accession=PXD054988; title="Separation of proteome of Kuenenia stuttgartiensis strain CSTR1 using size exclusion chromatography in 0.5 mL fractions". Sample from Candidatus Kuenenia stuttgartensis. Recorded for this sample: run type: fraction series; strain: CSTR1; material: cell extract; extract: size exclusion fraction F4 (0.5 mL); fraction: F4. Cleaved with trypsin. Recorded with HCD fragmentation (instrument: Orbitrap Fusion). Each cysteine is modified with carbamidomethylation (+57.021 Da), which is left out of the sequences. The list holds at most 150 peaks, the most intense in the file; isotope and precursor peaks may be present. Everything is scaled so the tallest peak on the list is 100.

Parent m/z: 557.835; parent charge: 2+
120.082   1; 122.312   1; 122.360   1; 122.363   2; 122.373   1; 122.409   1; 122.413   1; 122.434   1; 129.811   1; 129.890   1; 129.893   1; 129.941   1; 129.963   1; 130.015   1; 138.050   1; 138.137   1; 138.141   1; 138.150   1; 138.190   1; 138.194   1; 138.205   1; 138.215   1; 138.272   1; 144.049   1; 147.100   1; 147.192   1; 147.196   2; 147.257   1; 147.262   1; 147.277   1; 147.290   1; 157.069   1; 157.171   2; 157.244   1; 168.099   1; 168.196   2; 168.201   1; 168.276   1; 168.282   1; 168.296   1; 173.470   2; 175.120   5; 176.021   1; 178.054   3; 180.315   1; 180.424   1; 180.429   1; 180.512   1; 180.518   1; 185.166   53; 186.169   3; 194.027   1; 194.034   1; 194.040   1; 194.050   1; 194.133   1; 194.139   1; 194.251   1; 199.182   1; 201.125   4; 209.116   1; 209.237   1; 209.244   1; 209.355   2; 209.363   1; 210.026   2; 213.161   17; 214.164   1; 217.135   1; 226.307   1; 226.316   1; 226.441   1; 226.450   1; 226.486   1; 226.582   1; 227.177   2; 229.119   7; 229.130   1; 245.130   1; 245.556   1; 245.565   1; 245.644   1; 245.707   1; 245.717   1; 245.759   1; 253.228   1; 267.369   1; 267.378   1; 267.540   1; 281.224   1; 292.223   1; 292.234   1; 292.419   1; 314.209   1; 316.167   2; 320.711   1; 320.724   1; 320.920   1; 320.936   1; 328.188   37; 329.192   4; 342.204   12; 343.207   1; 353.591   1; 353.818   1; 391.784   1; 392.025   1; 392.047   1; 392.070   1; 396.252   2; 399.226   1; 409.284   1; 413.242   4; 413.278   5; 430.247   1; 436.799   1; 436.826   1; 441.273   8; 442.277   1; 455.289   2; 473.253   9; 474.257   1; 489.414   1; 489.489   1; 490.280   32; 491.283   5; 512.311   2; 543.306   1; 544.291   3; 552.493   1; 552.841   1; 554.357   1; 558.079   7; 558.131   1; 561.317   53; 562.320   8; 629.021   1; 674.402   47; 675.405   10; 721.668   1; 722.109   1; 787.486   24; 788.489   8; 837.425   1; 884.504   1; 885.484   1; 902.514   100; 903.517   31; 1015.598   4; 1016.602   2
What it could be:
- VIDLLAPFAR | very high, 99%
Mods: none | Formula: C53H87N13O13 | Monoisotopic mass: 1113.6546 Da | Bonds covered: 7 of 9 | Source protein: ATP synthase subunit beta (atpD, Q1Q3H0) | Species: Kuenenia stuttgartiensis | Precursor neutral mass: 1113.655 Da
Assignments: 902.514: y_8, 561.317: y_5, 185.166: a_2, 674.402: y_6, 328.188: b_3, 490.280: y_4, 903.517: y_8 13C, 787.486: y_7, 213.161: b_2, 342.204: internal IDL, 675.405: y_6 13C, 473.253: y_4-NH3, 441.273: b_4, 562.320: y_5 13C, 788.489: y_7 13C, 229.119: internal ID, 175.120: y_1, 491.283: y_4 13C, 413.278: a_4, 201.125: internal ID-CO, 1015.598: y_9, 413.242: internal DLLA, 329.192: b_3 13C, 186.169: a_2 13C, 544.291: y_5-NH3, 227.177: internal LL, 316.167: internal APF, 1016.602: y_9 13C, 455.289: internal IDLL, 884.504: y_8-H2O, 120.082: Imm-F, 245.130: internal PF, 214.164: b_2 13C, 474.257: y_4-NH3 13C, 217.135: internal PF-CO, 885.484: y_8-NH3, 442.277: b_4 13C, 343.207: internal IDL 13C, 229.130: y_2-NH3, 199.182: internal LL-CO, 554.357: b_5